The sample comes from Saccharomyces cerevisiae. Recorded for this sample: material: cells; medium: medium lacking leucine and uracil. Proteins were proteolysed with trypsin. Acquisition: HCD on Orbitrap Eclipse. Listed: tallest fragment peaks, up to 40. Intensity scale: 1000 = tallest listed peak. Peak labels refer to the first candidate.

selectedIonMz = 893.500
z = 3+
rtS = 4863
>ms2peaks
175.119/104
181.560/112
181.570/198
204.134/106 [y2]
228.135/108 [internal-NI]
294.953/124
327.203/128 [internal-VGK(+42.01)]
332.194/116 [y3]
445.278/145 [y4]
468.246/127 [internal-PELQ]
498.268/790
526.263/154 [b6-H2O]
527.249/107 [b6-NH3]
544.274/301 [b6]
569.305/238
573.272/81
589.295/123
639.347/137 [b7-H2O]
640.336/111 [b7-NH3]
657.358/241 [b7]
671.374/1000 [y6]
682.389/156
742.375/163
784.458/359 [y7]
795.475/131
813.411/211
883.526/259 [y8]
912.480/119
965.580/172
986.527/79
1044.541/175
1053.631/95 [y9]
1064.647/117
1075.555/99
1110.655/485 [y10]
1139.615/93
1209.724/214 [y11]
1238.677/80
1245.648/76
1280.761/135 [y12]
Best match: TASGNIIPSSTGAAK(+42.01)AVGK(+42.01)VLPELQGK
Confidence: weak, 40%